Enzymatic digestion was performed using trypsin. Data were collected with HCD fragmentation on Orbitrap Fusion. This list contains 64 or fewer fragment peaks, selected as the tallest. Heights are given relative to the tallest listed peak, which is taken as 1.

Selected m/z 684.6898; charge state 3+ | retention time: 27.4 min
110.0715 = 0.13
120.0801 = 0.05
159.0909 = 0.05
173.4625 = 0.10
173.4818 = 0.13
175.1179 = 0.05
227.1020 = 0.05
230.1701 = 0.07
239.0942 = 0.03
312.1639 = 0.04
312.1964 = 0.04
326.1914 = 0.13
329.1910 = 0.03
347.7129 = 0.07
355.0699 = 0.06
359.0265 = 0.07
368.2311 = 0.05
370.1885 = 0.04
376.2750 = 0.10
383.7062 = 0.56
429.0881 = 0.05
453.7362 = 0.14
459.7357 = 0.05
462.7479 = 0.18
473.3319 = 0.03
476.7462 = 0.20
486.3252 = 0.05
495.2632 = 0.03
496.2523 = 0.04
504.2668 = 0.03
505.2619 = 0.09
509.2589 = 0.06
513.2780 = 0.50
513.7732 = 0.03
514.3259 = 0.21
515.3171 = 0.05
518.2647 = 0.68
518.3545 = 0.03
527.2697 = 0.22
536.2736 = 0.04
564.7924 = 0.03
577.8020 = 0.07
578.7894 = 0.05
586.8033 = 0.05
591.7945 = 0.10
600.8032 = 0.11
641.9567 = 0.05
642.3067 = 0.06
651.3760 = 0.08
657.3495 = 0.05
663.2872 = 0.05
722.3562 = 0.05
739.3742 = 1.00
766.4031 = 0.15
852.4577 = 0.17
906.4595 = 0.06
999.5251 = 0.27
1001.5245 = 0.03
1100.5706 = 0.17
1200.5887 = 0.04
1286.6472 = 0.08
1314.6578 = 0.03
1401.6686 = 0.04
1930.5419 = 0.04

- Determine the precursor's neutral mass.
  The calculation (m/z − 1.00728) × 3 returns 2051.048 Da.

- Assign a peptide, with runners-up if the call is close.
  (+229.16)-GGGLHDWTFLPEPSPGR
Reliability: 0.99
Other candidates: n/a

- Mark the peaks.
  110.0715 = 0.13 immonium H
120.0801 = 0.05 immonium F
159.0909 = 0.05 immonium W
173.4625 = 0.10 ?
173.4818 = 0.13 ?
175.1179 = 0.05 y1
227.1020 = 0.05 int PE
230.1701 = 0.07 tag ion
239.0942 = 0.03 ?
312.1639 = 0.04 y3-NH3
312.1964 = 0.04 ?
326.1914 = 0.13 b5^2+
329.1910 = 0.03 y3
347.7129 = 0.07 ?
355.0699 = 0.06 ?
359.0265 = 0.07 ?
368.2311 = 0.05 ?
370.1885 = 0.04 y7^2+
376.2750 = 0.10 ?
383.7062 = 0.56 b6^2+
429.0881 = 0.05 ?
453.7362 = 0.14 ?
459.7357 = 0.05 ?
462.7479 = 0.18 ?
473.3319 = 0.03 ?
476.7462 = 0.20 b7^2+
486.3252 = 0.05 a4
495.2632 = 0.03 y5-H2O
496.2523 = 0.04 y5-NH3
504.2668 = 0.03 ?
505.2619 = 0.09 ?
509.2589 = 0.06 ?
513.2780 = 0.50 y5
513.7732 = 0.03 ?
514.3259 = 0.21 b4
515.3171 = 0.05 ?
518.2647 = 0.68 b8-H2O^2+
518.3545 = 0.03 ?
527.2697 = 0.22 b8^2+
536.2736 = 0.04 ?
564.7924 = 0.03 ?
577.8020 = 0.07 ?
578.7894 = 0.05 ?
586.8033 = 0.05 ?
591.7945 = 0.10 b9-H2O^2+
600.8032 = 0.11 b9^2+
641.9567 = 0.05 ?
642.3067 = 0.06 ?
651.3760 = 0.08 b5
657.3495 = 0.05 b10^2+
663.2872 = 0.05 ?
722.3562 = 0.05 y7-NH3
739.3742 = 1.00 y7
766.4031 = 0.15 b6
852.4577 = 0.17 y8
906.4595 = 0.06 ?
999.5251 = 0.27 y9
1001.5245 = 0.03 ?
1100.5706 = 0.17 y10
1200.5887 = 0.04 b9
1286.6472 = 0.08 y11
1314.6578 = 0.03 ?
1401.6686 = 0.04 y12
1930.5419 = 0.04 ?

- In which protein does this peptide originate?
  Pherophorin domain-containing protein (CHLRE_07g346900v5, A0A2K3DL05), residues 23 to 39; the same sequence is also encoded elsewhere (other genes: 1).

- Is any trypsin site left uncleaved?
  Missed cleavages: none.

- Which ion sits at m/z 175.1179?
  For m/z 175.1179, the assignment is y1: the last residue (R), charge 1+.

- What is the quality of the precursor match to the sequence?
  Referenced to the computed m/z of 684.6882, the error is +2.3 ppm.